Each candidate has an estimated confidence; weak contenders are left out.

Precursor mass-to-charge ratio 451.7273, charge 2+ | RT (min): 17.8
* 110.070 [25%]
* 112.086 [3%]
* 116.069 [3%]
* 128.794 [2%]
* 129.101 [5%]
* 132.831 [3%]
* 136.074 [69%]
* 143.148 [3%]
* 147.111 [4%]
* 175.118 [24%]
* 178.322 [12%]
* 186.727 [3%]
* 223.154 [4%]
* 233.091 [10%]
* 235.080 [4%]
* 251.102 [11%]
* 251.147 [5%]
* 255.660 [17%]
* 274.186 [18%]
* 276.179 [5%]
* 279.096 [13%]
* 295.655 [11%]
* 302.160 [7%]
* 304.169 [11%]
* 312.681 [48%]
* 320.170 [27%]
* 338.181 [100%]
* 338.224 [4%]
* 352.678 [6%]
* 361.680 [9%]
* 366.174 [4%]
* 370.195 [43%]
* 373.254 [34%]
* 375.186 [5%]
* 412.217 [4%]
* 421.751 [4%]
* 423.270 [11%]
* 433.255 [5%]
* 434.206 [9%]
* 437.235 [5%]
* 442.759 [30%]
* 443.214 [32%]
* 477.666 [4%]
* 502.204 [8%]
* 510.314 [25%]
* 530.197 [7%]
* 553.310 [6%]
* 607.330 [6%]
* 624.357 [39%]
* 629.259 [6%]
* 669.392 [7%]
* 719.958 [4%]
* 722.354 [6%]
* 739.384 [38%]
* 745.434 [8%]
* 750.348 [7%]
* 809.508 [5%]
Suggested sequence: YDNHVVR, probability 99%
Chemical formula: C39H59N13O12
Calculated monoisotopic mass: 901.4406 Da
Precursor mass error: -0.6 ppm
Explained intensity: 59%
Cleavages seen: 6 of 6
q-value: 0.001
Residues the ladder does not order: none
Peak identities:
175.118,y1 +R
274.186,y2 +V
373.254,y3 +V
510.314,y4 +H
255.660,y4²⁺
624.357,y5 +N
312.681,y5²⁺
739.384,y6 +D
370.195,y6²⁺
279.096,b2 +YD
530.197,b4 +NH
607.330,y5-NH3
304.169,y5-NH3²⁺
722.354,y6-NH3
361.680,y6-NH3²⁺
251.102,a2
502.204,a4
443.214,parent-NH3²⁺
110.070,imm(H)
112.086,imm(R-NH3)
136.074,imm(Y)

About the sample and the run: Organisms in this study: Yarrowia lipolytica and Rhodotorula toruloides. Conditions of this sample: strain: IFO0880; material: cells; method: label-free data-dependent acquisition, Orbitrap Fusion Lumos. The digest was prepared with trypsin. Fragmentation | HCD.